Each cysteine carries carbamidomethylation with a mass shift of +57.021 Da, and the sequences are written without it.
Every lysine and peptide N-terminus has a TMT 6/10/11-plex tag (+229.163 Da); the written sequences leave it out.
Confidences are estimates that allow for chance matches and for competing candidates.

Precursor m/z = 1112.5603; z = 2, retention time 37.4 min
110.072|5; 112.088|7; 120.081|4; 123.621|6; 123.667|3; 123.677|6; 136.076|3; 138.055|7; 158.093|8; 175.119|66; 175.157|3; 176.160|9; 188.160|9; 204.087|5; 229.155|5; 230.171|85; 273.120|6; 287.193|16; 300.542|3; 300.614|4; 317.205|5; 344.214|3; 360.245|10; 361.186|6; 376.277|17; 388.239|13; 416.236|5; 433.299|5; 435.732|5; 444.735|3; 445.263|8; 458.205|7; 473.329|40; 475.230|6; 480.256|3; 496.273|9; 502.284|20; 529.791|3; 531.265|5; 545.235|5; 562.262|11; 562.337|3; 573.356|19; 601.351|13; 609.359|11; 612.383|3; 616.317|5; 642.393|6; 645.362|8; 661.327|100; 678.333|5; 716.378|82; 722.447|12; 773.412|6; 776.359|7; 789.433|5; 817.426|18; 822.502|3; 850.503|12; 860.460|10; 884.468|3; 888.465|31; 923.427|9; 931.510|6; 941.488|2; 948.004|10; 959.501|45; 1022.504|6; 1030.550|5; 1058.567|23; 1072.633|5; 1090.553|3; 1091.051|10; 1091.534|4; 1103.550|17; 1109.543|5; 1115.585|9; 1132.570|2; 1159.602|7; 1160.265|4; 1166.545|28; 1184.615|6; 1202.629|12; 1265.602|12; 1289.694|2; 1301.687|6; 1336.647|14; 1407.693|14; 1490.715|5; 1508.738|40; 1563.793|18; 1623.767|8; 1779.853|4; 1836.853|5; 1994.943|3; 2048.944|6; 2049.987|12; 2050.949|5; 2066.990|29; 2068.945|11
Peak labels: 175.12 is y1 +R; 361.19 is y3 +AD; 475.23 is y4 +N; 562.26 is y5 +S; 661.33 is y6 +V; 776.36 is y7 +D; 923.43 is y8 +F; 1022.50 is y9 +V; 1109.54 is y10 +S; 1166.55 is y11 +G; 1265.60 is y12 +V; 1336.65 is y13 +A; 1407.69 is y14 +A; 1508.74 is y15 +T; 1623.77 is y16 +D; 1779.85 is y18 +GV; 1836.85 is y19 +G; 287.19 is b1 +G; 388.24 is b2 +T; 445.26 is b3 +G; 502.28 is b4 +G; 601.35 is b5 +V; 716.38 is b6 +D; 817.43 is b7 +T; 888.47 is b8 +A; 959.50 is b9 +A; 1058.57 is b10 +V; 1115.59 is b11 +G; 1202.63 is b12 +S; 1301.69 is b13 +V; 1563.79 is b15 +FD; 2049.99 is b20; 158.09 is y1-17; 273.12 is y2-17; 458.21 is y4-17; 545.24 is y5-17; 1490.72 is y15-18; 941.49 is b9-18; 1184.62 is b12-18; 360.25 is a2; 573.36 is a5; 789.43 is a7; 931.51 is a9; 1103.55 is prec-18(2+); 112.09 is imm. R-17; 120.08 is imm. F; 230.17 is intact tag
Interpretation: GTGGVDTAAVGSVFDVSNADR
Reliability: 0.99
Molecular formula: C90[13C]4H151N26[15N]O35
Calculated mass: 2223.0970 Da
Mass error: +4.0 ppm
Cleavages seen: 19 of 20
From protein: Creatine kinase M-type (CKM, P06732)
Residues: 321-341
Neutral mass: 2223.106 Da
Order not fixed by the main ion series: A19-D20

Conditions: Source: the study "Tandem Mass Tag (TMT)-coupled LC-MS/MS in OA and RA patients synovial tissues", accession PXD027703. Source species: Homo sapiens. Quantitative proteomics comparing synovial tissue from rheumatoid arthritis and osteoarthritis patients undergoing joint replacement. Patient samples were pooled into three groups per disease, TMT-labelled, combined into one multiplex and fractionated by high pH reversed phase; each run is one fraction of the mixed sample. Recorded for this sample: run type: fraction series; material: synovial tissue; mixed groups: rheumatoid arthritis pools and osteoarthritis pools; extract: high pH reversed-phase peptide fraction. The digestion used trypsin. Mass spectrometer: Q Exactive. Fragmentation method: HCD.